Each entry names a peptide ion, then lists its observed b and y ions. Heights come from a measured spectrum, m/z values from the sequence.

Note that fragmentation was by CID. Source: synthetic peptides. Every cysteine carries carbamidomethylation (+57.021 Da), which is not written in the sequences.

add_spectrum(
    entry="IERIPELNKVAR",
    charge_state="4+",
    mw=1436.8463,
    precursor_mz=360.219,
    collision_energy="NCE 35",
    ions=[
    (173.12,2,"y(3) 2+"),
    (243.13,14,"b(2)"),
    (246.16,5,"y(2)"),
    (256.66,2,"b(4) 2+"),
    (309.52,11,"y(8) 3+"),
    (345.22,3,"y(3)"),
    (350.73,4,"y(6) 2+"),
    (398.24,1,"b(10) 3+"),
    (399.24,24,"b(3)"),
    (415.25,2,"y(7) 2+"),
    (442.26,100,"y(11) 3+"),
    (463.77,21,"y(8) 2+"),
    (512.32,3,"b(4)"),
    (547.32,1,"b(9) 2+")
]
)

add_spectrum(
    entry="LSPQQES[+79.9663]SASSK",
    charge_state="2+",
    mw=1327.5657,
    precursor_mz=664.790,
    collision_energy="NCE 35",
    ions=[
    (321.18,1,"y(3)"),
    (479.25,1,"y(5)"),
    (516.21,22,"y(9) 2+"),
    (564.73,100,"y(10) 2+"),
    (608.25,4,"y(11) 2+"),
    (646.24,5,"y(6)"),
    (775.29,1,"y(7)"),
    (1128.46,2,"y(10)")
]
)

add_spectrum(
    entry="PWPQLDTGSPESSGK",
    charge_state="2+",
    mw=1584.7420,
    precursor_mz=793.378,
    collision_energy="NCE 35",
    ions=[
    (284.14,22,"b(2)"),
    (378.20,2,"y(4)"),
    (509.25,2,"b(4)"),
    (604.29,8,"y(6)"),
    (622.33,4,"b(5)"),
    (651.81,89,"y(13) 2+"),
    (691.33,5,"y(7)"),
    (737.36,7,"b(6)"),
    (744.85,11,"y(14) 2+"),
    (748.35,5,"y(8)"),
    (838.41,1,"b(7)"),
    (849.39,13,"y(9)"),
    (895.43,2,"b(8)"),
    (964.42,14,"y(10)"),
    (982.46,2,"b(9)"),
    (1077.51,12,"y(11)"),
    (1205.56,2,"y(12)"),
    (1208.56,2,"b(11)"),
    (1295.59,1,"b(12)"),
    (1302.62,100,"y(13)")
]
)

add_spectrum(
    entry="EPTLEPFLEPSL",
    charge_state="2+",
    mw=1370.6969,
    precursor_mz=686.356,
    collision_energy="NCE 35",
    ions=[
    (219.13,4,"y(2)"),
    (316.19,64,"y(3)"),
    (441.23,3,"b(4)"),
    (445.23,17,"y(4)"),
    (558.31,5,"y(5)"),
    (570.28,22,"b(5)"),
    (802.43,20,"y(7)"),
    (814.40,3,"b(7)"),
    (927.48,42,"b(8)"),
    (1056.52,100,"b(9)")
]
)

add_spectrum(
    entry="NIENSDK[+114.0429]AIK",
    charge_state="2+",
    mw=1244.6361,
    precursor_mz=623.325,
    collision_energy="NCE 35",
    ions=[
    (228.13,18,"b(2)"),
    (260.20,14,"y(2)"),
    (331.23,11,"y(3)"),
    (357.18,20,"b(3)"),
    (388.22,2,"y(6) 2+"),
    (445.24,5,"y(7) 2+"),
    (458.21,5,"b(7) 2+"),
    (471.22,11,"b(4)"),
    (493.73,7,"b(8) 2+"),
    (509.76,22,"y(8) 2+"),
    (550.27,8,"b(9) 2+"),
    (558.25,13,"b(5)"),
    (566.30,100,"y(9) 2+"),
    (573.37,30,"y(4)"),
    (673.28,14,"b(6)"),
    (688.40,10,"y(5)"),
    (775.43,30,"y(6)"),
    (889.47,60,"y(7)"),
    (915.42,8,"b(7)"),
    (986.45,11,"b(8)"),
    (1018.52,80,"y(8)"),
    (1099.54,31,"b(9)"),
    (1131.60,1,"y(9)")
]
)

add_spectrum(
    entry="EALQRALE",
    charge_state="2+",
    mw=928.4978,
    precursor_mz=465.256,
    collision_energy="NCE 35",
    ions=[
    (148.06,100,"y(1)"),
    (201.09,19,"b(2)"),
    (261.14,72,"y(2)"),
    (299.67,8,"b(5) 2+"),
    (308.67,6,"y(5) 2+"),
    (314.17,11,"b(3)"),
    (332.18,14,"y(3)"),
    (335.19,8,"b(6) 2+"),
    (365.22,50,"y(6) 2+"),
    (391.73,81,"b(7) 2+"),
    (400.73,8,"y(7) 2+"),
    (442.23,28,"b(4)"),
    (488.28,100,"y(4)"),
    (598.33,14,"b(5)"),
    (616.34,61,"y(5)"),
    (669.37,33,"b(6)"),
    (729.43,28,"y(6)"),
    (782.45,78,"b(7)")
]
)

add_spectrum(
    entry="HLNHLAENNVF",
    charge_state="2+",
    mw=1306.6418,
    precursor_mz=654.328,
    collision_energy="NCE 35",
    ions=[
    (465.23,4,"b(8) 2+"),
    (522.25,67,"b(9) 2+"),
    (571.79,100,"b(10) 2+"),
    (615.34,4,"b(5)"),
    (622.28,1,"y(5)"),
    (686.37,4,"b(6)"),
    (815.42,4,"b(7)"),
    (929.46,2,"b(8)"),
    (1043.50,2,"b(9)")
]
)

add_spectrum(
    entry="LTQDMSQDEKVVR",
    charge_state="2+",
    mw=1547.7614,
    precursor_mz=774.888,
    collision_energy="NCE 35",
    ions=[
    (274.19,11,"y(2)"),
    (343.20,2,"b(3)"),
    (373.26,19,"y(3)"),
    (437.24,1,"y(7) 2+"),
    (458.22,19,"b(4)"),
    (480.76,2,"y(8) 2+"),
    (501.35,28,"y(4)"),
    (546.28,23,"y(9) 2+"),
    (588.76,2,"b(10) 2+"),
    (589.27,6,"b(5)"),
    (603.79,11,"y(10) 2+"),
    (630.39,57,"y(5)"),
    (638.30,2,"b(11) 2+"),
    (667.82,52,"y(11) 2+"),
    (676.30,9,"b(6)"),
    (718.35,69,"y(12) 2+"),
    (745.42,35,"y(6)"),
    (804.36,3,"b(7)"),
    (873.48,29,"y(7)"),
    (919.38,13,"b(8)"),
    (960.51,100,"y(8)"),
    (1048.43,6,"b(9)"),
    (1091.55,56,"y(9)"),
    (1176.52,5,"b(10)"),
    (1206.58,44,"y(10)"),
    (1275.59,10,"b(11)"),
    (1334.64,7,"y(11)"),
    (1374.66,18,"b(12)")
]
)

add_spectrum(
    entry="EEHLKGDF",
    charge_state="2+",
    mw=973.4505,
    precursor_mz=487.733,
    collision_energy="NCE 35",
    ions=[
    (338.13,33,"y(3)"),
    (358.69,100,"y(6) 2+"),
    (396.15,100,"b(3)"),
    (405.19,50,"b(7) 2+"),
    (466.23,33,"y(4)"),
    (579.31,33,"y(5)"),
    (716.37,33,"y(6)")
]
)

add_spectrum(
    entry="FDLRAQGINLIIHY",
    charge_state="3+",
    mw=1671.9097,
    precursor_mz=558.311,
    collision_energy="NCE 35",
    ions=[
    (182.08,2,"y(1)"),
    (263.10,11,"b(2)"),
    (273.16,2,"y(4) 2+"),
    (319.14,11,"y(2)"),
    (329.70,2,"y(5) 2+"),
    (366.20,7,"b(6) 2+"),
    (376.19,3,"b(3)"),
    (386.72,12,"y(6) 2+"),
    (394.71,8,"b(7) 2+"),
    (432.22,40,"y(3)"),
    (443.26,12,"y(7) 2+"),
    (451.25,37,"b(8) 2+"),
    (471.77,6,"y(8) 2+"),
    (508.27,45,"b(9) 2+"),
    (532.29,14,"b(4)"),
    (535.80,11,"y(9) 2+"),
    (545.31,70,"y(4)"),
    (564.81,10,"b(10) 2+"),
    (571.32,4,"y(10) 2+"),
    (603.32,4,"b(5)"),
    (621.35,12,"b(11) 2+"),
    (649.37,10,"y(11) 2+"),
    (658.39,38,"y(5)"),
    (677.90,3,"b(12) 2+"),
    (705.91,70,"y(12) 2+"),
    (731.38,13,"b(6)"),
    (746.43,27,"b(13) 2+"),
    (763.43,21,"y(13) 2+"),
    (772.44,100,"y(6)"),
    (788.40,22,"b(7)"),
    (885.52,6,"y(7)"),
    (901.49,22,"b(8)"),
    (942.54,7,"y(8)"),
    (1015.53,6,"b(9)"),
    (1128.62,2,"b(10)")
]
)

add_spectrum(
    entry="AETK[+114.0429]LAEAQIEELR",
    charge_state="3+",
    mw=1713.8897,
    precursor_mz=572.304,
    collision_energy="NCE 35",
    ions=[
    (175.12,3,"y(1)"),
    (201.09,3,"b(2)"),
    (273.65,9,"y(4) 2+"),
    (288.20,13,"y(2)"),
    (329.18,3,"b(5) 2+"),
    (330.19,13,"y(5) 2+"),
    (364.70,5,"b(6) 2+"),
    (394.22,9,"y(6) 2+"),
    (417.25,27,"y(3)"),
    (429.74,37,"y(7) 2+"),
    (464.74,43,"b(8) 2+"),
    (494.26,9,"y(8) 2+"),
    (528.77,47,"b(9) 2+"),
    (529.78,28,"y(9) 2+"),
    (544.27,9,"b(4)"),
    (546.29,100,"y(4)"),
    (585.31,41,"b(10) 2+"),
    (586.32,41,"y(10) 2+"),
    (649.83,38,"b(11) 2+"),
    (657.36,14,"b(5)"),
    (659.37,50,"y(5)"),
    (714.35,13,"b(12) 2+"),
    (728.39,20,"b(6)"),
    (757.91,3,"y(12) 2+"),
    (787.43,24,"y(6)"),
    (857.44,23,"b(7)"),
    (858.47,17,"y(7)"),
    (928.47,7,"b(8)"),
    (987.51,3,"y(8)"),
    (1056.53,7,"b(9)"),
    (1058.55,1,"y(9)")
]
)